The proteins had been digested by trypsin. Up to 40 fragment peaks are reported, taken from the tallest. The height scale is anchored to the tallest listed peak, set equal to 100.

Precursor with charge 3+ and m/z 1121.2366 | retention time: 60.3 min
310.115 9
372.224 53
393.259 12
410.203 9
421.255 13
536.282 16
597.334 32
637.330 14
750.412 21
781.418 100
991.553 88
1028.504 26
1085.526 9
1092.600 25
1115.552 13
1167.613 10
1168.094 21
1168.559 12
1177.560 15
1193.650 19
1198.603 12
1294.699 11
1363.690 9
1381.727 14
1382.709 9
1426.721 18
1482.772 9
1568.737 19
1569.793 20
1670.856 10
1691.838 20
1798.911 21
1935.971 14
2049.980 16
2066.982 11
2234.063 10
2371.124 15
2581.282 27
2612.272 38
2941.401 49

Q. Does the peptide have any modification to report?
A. Nope.

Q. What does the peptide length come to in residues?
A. It contains 32 residues.

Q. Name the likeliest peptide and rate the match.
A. IIGHDTIYDGLLDHGATSTSTTTPIPSPQPQK
Confidence: confident
Other possibilities: -

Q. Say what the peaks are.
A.
internal GHD: 310.115
y_3: 372.224
a_4: 393.259
internal PSPQ: 410.203
b_4: 421.255
b_5: 536.282
y_5: 597.334
b_6: 637.330
b_7: 750.412
y_7: 781.418
y_9: 991.553
b_9: 1028.504
b_10: 1085.526
y_10: 1092.600
precursor-NH3 3+: 1115.552
y_11: 1193.650
b_11: 1198.603
y_12: 1294.699
y_13: 1381.727
b_13: 1426.721
y_14: 1482.772
y_15: 1569.793
y_16: 1670.856
b_16: 1691.838
y_18: 1798.911
y_19: 1935.971
b_20-H2O: 2049.980
b_23: 2371.124
b_25: 2581.282
y_25: 2612.272

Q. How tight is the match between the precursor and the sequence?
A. The error is +1.3 ppm, given a calculated m/z of 1121.2352.

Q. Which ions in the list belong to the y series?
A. y3, y5, y7, y9, y10, y11, y12, y13, y14, y15, y16, y18, y19 and y25.

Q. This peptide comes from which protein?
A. Glycine amidinotransferase, mitochondrial (SMACR_06919, A0A8S8ZS72), residues 201 to 232.

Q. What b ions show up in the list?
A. b4, b5, b6, b7, b9, b10, b11, b13, b16, b23 and b25.